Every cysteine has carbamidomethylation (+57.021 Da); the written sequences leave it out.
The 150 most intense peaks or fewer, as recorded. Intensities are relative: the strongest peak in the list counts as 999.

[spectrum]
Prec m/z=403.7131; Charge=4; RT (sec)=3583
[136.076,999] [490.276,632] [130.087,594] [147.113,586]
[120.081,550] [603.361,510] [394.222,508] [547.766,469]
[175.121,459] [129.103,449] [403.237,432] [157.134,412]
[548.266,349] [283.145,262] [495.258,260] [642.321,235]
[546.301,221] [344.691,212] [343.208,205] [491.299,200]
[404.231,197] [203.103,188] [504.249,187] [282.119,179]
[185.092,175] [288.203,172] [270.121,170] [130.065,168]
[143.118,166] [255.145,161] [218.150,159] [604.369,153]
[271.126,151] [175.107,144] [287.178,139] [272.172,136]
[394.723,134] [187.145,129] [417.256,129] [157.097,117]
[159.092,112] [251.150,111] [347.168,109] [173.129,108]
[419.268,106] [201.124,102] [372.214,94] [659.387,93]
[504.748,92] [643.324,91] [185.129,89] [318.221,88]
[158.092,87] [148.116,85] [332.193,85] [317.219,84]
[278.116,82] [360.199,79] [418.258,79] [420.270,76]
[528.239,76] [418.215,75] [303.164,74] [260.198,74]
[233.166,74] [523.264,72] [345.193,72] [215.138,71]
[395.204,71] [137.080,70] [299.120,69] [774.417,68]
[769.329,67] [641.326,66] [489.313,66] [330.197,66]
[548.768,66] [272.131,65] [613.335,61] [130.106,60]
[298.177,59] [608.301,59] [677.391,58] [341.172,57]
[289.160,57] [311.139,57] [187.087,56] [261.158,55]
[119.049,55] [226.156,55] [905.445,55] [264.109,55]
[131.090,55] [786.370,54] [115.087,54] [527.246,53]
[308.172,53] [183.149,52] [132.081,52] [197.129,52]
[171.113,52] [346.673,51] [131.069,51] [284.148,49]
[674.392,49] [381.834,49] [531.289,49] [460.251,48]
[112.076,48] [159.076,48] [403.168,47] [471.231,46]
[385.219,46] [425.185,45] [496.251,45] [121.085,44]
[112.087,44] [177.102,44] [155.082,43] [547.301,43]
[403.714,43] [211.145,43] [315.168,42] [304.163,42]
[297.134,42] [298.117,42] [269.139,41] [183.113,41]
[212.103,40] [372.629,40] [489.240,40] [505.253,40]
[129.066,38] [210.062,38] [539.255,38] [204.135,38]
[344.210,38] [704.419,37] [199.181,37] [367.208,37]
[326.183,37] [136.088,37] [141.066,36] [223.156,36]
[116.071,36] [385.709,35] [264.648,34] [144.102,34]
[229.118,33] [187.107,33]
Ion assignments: y1 +K = 147.113, y3 +NR = 417.256, y4 +E = 546.301, y5 +I = 659.387, y5++ = 330.197, y6 +D = 774.417, y7 +M = 905.445, y10++ +HLQ = 642.321, b2 +AL = 185.129, b13+++ = 489.240, y1-H2O = 129.103, y1-NH3 = 130.087, y4-H2O++ = 264.648, a2 = 157.134, parent++++ = 403.714, R-NH3 immonium = 112.087, y1-H2O M+1 = 130.106, y1-NH3 M+1 = 131.090, y1 M+1 = 148.116, y3 M+1 = 418.258, y4 M+1 = 547.301
Likeliest peptide: ALSGHLQMDIENRK
Match probability: 99%
Modified residues: none
Formula: C67H114N22O22S
Backbone bonds with an ion: 8 of 13
From protein: MICOS complex subunit MIC60-2 (immt-2, Q9XXN2)
Location: 445-458
Taxon: Caenorhabditis elegans
Measured neutral mass: 1610.823 Da

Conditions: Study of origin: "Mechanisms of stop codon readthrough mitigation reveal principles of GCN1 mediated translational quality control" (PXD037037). Species in the dataset: Caenorhabditis elegans and Homo sapiens. The proteins had been digested by trypsin. Data were collected with HCD fragmentation on Q Exactive HF.